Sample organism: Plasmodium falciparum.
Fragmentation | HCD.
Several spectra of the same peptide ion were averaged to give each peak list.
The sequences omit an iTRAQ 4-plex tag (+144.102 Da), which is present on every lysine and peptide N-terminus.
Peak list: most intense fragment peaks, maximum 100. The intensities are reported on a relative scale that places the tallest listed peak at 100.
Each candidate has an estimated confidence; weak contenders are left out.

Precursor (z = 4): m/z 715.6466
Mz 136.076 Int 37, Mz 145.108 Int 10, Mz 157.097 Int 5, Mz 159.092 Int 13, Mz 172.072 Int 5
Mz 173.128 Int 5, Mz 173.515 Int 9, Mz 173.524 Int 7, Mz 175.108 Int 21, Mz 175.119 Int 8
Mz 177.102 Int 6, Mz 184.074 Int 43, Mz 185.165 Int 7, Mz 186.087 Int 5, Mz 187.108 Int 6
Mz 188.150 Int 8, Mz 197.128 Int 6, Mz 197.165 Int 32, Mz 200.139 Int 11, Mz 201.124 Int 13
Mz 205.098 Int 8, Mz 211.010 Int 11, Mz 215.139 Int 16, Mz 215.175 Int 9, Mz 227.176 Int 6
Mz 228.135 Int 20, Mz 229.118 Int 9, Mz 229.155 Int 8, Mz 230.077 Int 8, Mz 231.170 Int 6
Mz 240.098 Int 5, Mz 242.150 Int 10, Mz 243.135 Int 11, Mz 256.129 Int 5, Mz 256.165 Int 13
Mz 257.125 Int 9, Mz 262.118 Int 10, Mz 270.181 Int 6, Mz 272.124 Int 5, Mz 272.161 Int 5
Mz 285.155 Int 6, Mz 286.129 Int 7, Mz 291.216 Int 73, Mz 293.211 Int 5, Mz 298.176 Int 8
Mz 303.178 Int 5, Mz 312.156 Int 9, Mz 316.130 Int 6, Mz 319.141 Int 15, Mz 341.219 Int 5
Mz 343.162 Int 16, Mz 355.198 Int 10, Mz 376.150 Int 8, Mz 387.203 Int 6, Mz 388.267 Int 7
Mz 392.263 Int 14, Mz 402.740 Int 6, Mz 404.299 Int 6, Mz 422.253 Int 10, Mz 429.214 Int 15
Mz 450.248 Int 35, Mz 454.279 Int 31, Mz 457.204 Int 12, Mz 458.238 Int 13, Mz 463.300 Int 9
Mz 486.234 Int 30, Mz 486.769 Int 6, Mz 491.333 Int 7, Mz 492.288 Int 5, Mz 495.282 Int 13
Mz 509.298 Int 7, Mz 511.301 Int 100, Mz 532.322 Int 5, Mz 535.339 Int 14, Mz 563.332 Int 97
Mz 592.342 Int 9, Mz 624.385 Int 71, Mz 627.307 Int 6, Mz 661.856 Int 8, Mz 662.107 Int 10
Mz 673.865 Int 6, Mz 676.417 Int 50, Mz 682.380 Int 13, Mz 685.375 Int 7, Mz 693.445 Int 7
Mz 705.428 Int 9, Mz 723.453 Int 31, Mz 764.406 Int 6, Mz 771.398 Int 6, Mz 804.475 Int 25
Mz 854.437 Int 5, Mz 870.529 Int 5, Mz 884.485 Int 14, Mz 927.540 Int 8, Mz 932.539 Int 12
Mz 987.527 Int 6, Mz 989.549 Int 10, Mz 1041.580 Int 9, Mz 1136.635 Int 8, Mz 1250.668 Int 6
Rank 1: ASFLIQQGFNINDILNGFVLGYK (0.99)
PTMs: only the fixed ones | Molecular formula: C129[13C]6H207N31[15N]2O35 | Bonds covered: 18 of 22
Ions assigned: 511.30 (y3) | 563.33 (b4) | 291.22 (y1) | 624.39 (y4) | 676.42 (b5) | 136.08 (immonium Y) | 450.25 (b3) | 454.28 (y2) | 723.45 (y5) | 804.48 (b6) | 228.14 (NI internal) | 343.16 (IND internal) | 319.14 (GFN internal) | 535.34 (a4) | 201.12 (DI-CO internal) | 457.20 (NIND internal) | 932.54 (b7) | 200.14 (NI-CO internal) | 662.11 (y22++++ 13C) | 145.11 (intact tag) | 422.25 (a3) | 242.15 (IQ internal) | 989.55 (b8) | 262.12 (FN internal) | 1041.58 (y8) | 257.13 (QQ internal) | 229.12 (DI internal) | 661.86 (y22++++) | 230.08 (ND internal) | 205.10 (GF internal) | 927.54 (y7) | 188.15 (a1) | 1136.64 (b9) | 285.16 (LNG internal) | 1250.67 (b10) | 227.18 (LI internal) | 177.10 (GF-CO internal) | 270.18 (VLG internal) | 172.07 (NG internal) | 186.09 (QG internal) | 303.18 (b2) | 870.53 (y6) | 341.22 (ILN internal)